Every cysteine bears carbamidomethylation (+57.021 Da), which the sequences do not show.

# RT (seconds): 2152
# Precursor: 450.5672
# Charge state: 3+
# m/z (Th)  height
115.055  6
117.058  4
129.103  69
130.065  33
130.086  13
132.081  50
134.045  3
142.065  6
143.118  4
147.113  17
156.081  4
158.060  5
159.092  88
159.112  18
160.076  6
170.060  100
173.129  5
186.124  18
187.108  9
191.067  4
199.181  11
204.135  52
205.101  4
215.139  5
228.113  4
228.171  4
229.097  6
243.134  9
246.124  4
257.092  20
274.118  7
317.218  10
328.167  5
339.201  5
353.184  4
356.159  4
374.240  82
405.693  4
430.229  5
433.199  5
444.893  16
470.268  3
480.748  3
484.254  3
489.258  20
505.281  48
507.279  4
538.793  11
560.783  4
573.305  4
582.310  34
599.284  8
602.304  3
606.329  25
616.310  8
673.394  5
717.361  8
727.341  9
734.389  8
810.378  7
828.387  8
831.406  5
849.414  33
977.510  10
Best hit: WSVKDQTMGLGK
Probability: 0.99
Formula: C59H96N16O18S
Monoisotopic mass: 1348.6809 Da
Explained intensity: 66%
Bond coverage: 11 of 11
Source protein: Advillin (AVIL, O75366)
Location: 346-357
Species: Homo sapiens
Measured neutral mass: 1348.680 Da
Residues whose order the peaks leave open: none
Peak labels: 129.103 [y1-H2O] | 130.086 [y1-NH3] | 147.113 [y1] | 159.092 [Imm-W] | 159.112 [y3 2+] | 186.124 [y2-H2O] | 187.108 [y2-NH3] | 204.135 [y2] | 228.171 [VK internal] | 246.124 [a2] | 274.118 [b2] | 317.218 [y3] | 374.240 [y4] | 430.229 [SVKD internal] | 444.893 [p-NH3 3+] | 480.748 [y9-NH3 2+] | 484.254 [b4-NH3] | 489.258 [y9 2+] | 505.281 [y5] | 538.793 [y10 2+] | 573.305 [y11-H2O 2+] | 582.310 [y11 2+] | 599.284 [b5-NH3] | 606.329 [y6] | 616.310 [b5] | 717.361 [y7-NH3] | 727.341 [b6-NH3] | 734.389 [y7] | 828.387 [b7-NH3] | 831.406 [y8-H2O] | 849.414 [y8] | 977.510 [y9]

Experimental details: Sampled organism(s): Homo sapiens. Protease: trypsin. Fragmentation: HCD.